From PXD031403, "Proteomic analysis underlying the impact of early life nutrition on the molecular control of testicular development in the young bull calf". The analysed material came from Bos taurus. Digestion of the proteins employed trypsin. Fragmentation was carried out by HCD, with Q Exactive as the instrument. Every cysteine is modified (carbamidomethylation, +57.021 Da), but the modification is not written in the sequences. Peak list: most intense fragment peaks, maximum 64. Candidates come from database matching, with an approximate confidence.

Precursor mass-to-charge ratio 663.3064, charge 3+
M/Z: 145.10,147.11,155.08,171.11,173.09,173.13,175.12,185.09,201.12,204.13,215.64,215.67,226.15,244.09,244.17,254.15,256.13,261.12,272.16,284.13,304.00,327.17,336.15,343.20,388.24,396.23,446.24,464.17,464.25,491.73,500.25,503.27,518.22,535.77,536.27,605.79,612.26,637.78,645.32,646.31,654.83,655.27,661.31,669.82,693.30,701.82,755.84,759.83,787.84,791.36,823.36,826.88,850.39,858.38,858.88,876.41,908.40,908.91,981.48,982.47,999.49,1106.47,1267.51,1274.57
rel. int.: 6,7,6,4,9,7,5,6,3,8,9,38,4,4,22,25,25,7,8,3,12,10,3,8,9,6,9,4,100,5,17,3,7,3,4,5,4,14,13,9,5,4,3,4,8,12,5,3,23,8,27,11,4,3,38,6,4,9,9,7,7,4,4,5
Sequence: ATVAAGDQPADAEM[Oxidation]RDEPK (99%)
Modified residues: oxidation on M14; Theoretical neutral mass: 1986.8953 Da; Bonds covered: 9 of 18; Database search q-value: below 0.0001; Source protein: Peptidyl-prolyl cis-trans isomerase FKBP4 (FKBP4, Q9TRY0); Residues: 427-445; Species: Bos taurus; Residues whose order the peaks leave open: A1-T2, G6-D7, P9-A10, D11-E17
What each peak is: {"858.88": "y16^2", "823.36": "y15^2", "254.15": "b3-H2O", "787.84": "y14^2", "244.17": "y2", "637.78": "y11^2", "701.82": "y12^2", "826.88": "y16-CH4SO^2", "173.09": "b2", "272.16": "b3", "343.20": "b4", "791.36": "y15-CH4SO^2", "693.30": "y12-NH3^2", "147.11": "y1", "155.08": "b2-H2O", "145.10": "a2", "396.23": "b5-H2O", "755.84": "y14-CH4SO^2", "1274.57": "y11", "605.79": "y11-CH4SO^2", "669.82": "y12-CH4SO^2", "1106.47": "y9", "244.09": "int(AGD)", "226.15": "y2-H2O"}